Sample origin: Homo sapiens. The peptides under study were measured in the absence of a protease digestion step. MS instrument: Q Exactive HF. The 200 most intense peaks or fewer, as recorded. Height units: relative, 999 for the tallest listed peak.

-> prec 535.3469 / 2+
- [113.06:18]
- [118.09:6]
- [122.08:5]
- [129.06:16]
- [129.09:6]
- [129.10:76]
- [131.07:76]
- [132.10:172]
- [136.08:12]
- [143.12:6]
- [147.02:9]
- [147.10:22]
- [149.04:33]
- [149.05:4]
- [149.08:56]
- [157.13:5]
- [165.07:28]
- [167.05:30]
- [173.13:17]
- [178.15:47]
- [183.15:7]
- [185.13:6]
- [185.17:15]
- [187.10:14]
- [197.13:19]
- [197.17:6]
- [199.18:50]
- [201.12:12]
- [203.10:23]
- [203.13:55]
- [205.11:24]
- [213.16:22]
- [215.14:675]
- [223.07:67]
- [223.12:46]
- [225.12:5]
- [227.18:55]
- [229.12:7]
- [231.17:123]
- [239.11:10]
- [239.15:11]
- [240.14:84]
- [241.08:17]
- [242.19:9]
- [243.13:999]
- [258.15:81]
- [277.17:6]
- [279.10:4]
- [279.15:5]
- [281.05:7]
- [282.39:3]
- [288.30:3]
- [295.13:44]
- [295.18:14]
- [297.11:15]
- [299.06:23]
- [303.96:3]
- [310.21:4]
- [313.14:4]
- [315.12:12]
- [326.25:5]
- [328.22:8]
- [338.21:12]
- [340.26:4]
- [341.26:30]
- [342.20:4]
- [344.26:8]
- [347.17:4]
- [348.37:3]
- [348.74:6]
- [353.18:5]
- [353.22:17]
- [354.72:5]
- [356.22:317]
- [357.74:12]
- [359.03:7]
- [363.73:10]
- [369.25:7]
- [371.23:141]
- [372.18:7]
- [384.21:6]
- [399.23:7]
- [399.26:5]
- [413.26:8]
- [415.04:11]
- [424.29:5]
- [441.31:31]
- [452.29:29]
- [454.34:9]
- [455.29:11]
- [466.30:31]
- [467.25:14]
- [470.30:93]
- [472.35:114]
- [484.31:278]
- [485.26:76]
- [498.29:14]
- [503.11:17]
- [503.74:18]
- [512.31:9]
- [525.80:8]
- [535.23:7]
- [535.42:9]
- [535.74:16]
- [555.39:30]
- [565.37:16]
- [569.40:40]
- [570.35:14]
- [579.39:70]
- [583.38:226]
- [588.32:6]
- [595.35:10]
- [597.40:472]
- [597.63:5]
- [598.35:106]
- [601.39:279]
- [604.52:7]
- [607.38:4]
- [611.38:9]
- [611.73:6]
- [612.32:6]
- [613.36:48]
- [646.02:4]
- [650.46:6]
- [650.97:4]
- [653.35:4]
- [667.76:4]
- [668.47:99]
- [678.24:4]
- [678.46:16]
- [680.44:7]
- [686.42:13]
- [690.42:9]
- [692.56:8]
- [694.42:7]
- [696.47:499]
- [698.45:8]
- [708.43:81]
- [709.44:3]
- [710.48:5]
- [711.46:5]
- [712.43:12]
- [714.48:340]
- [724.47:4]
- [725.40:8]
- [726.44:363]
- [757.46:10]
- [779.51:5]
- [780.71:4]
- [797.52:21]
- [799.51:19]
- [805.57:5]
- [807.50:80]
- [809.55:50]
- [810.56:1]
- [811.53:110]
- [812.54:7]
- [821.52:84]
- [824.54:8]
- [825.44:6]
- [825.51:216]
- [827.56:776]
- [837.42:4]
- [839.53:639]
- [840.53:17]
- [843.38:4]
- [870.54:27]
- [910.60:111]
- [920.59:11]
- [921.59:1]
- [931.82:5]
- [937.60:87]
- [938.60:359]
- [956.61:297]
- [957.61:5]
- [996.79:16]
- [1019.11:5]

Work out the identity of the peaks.
m/z 243.13: b(2)
m/z 827.56: y(7)
m/z 215.14: a(2)
m/z 839.53: b(7)
m/z 696.47: y(6)-H2O
m/z 726.44: b(6)
m/z 938.60: b(8)
m/z 714.48: y(6)
m/z 356.22: b(3)
m/z 956.61: y(8)
m/z 601.39: y(5)
m/z 484.31: int(LLEK)
m/z 583.38: y(5)-H2O
m/z 132.10: y(1)
m/z 371.23: int(LEK)
m/z 231.17: y(2)
m/z 472.35: y(4)
m/z 910.60: a(8)
m/z 811.53: a(7)
m/z 598.35: b(5)
m/z 470.30: int(EKIV)
m/z 240.14: int(EK-H2O)
m/z 821.52: b(7)-H2O
m/z 258.15: int(EK)
m/z 708.43: b(6)-H2O
m/z 485.26: int(ELLE)
m/z 227.18: int(LL)
m/z 199.18: int(LL-CO)
m/z 809.55: y(7)-H2O
m/z 341.26: int(KIV)
m/z 213.16: y(2)-H2O
m/z 353.22: int(LEK-H2O)
m/z 840.53: b(7) isotope
m/z 570.35: a(5)
m/z 357.74: y(6)++
m/z 338.21: b(3)-H2O
m/z 920.59: b(8)-H2O
m/z 363.73: b(6)++
m/z 242.19: int(KI)
m/z 454.34: y(4)-H2O
m/z 698.45: a(6)
m/z 328.22: a(3)
m/z 344.26: y(3)
m/z 812.54: a(7) isotope
m/z 348.74: y(6)-H2O++
m/z 326.25: y(3)-H2O
m/z 225.12: b(2)-H2O
m/z 354.72: b(6)-H2O++
m/z 957.61: y(8) isotope
m/z 709.44: b(6)-H2O isotope
m/z 810.56: y(7)-H2O isotope
m/z 921.59: b(8)-H2O isotope

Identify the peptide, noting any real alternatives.
IELLEKIVL 99%
Further peaks fit a co-eluting peptide: SIIQRLLEV/2 at m/z 535.83, with y(1) 118.09, b(2) 201.12, b(6) 711.46, y(6) 757.46, b(7) 824.54, y(7) 870.54